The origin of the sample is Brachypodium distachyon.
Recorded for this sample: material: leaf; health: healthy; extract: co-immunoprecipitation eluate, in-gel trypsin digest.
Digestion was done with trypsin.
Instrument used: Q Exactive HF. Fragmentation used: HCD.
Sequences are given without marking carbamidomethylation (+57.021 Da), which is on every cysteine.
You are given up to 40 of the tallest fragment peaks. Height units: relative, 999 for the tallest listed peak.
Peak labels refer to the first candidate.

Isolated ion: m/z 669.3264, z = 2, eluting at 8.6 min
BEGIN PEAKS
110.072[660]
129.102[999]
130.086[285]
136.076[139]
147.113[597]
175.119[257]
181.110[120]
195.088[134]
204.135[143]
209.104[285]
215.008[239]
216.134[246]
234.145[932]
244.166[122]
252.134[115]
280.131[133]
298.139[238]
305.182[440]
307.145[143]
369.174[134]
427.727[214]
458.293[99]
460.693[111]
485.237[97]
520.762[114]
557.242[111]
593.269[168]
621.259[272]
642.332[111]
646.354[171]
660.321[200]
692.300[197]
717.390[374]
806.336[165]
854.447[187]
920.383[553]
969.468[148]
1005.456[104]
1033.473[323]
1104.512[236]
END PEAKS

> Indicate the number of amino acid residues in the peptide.
The peptide has 13 residues.

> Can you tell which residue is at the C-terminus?
Lysine, K.

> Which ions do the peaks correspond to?
147.113 -> y1; 234.145 -> y2; 305.182 -> y3; 646.354 -> y6; 717.390 -> y7; 854.447 -> y8; 427.727 -> y8++; 969.468 -> y9; 485.237 -> y9++; 520.762 -> y10++; 298.139 -> b3; 369.174 -> b4; 621.259 -> b6; 692.300 -> b7; 806.336 -> b8; 920.383 -> b9; 460.693 -> b9++; 1033.473 -> b10; 1104.512 -> b11; 129.102 -> y1-H2O; 130.086 -> y1-NH3; 216.134 -> y2-H2O; 280.131 -> b3-H2O; 593.269 -> a6; 660.321 -> precursor-H2O++; 181.110 -> HA-CO internal; 209.104 -> HA internal; 110.072 -> immonium H

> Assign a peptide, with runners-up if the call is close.
(pyro)-QSVADHANNLASK, probability 0.99

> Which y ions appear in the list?
y1, y2, y3, y6, y7, y8, y9 and y10.

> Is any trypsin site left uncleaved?
No site was missed.